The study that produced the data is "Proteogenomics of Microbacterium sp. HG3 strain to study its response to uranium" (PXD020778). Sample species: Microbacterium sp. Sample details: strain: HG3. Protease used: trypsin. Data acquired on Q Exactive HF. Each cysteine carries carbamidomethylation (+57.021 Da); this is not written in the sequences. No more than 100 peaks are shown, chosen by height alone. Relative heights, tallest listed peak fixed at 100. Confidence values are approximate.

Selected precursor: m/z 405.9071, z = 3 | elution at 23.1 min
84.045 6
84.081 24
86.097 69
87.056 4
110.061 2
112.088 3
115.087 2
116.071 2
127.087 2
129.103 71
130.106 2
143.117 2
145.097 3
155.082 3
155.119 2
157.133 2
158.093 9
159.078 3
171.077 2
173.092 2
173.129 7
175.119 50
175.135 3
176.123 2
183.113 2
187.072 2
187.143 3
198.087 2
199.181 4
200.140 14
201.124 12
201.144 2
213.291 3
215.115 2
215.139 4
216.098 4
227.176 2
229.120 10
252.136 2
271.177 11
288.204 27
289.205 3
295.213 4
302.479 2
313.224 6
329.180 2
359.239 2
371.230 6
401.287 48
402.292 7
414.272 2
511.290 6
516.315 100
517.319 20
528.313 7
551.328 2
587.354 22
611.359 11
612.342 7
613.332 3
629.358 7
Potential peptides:
#1 AKLTNTADLIR: firm, 98%
Modified residues: none; Monoisotopic mass: 1214.6983 Da; Matched intensity: 80%; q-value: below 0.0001; Order not fixed by the main ion series: A1-K2
Fragment matches: 175.12 = y1 | 288.20 = y2 | 401.29 = y3 | 516.32 = y4 | 587.35 = y5 | 200.14 = b2 | 313.22 = b3 | 414.27 = b4 | 528.31 = b5 | 629.36 = b6 | 158.09 = y1-NH3 | 271.18 = y2-NH3 | 183.11 = b2-NH3 | 295.21 = b3-H2O | 511.29 = b5-NH3 | 611.36 = b6-H2O | 612.34 = b6-NH3 | 145.10 = internal TA-CO | 155.08 = internal TA-H2O | 159.08 = internal AD-CO | 173.09 = internal TA | 187.07 = internal AD | 187.14 = internal LT-CO | 198.09 = internal TN-H2O | 199.18 = internal LI-CO | 201.12 = internal DL-CO | 215.14 = internal LT | 216.10 = internal TN | 227.18 = internal LI | 229.12 = internal DL | 329.18 = internal LTN | 84.08 = imm K-NH3 | 86.10 = imm L/I | 87.06 = imm N | 112.09 = imm R-NH3 | 176.12 = y1 M+1 | 201.14 = b2 M+1 | 289.21 = y2 M+1 | 402.29 = y3 M+1 | 517.32 = y4 M+1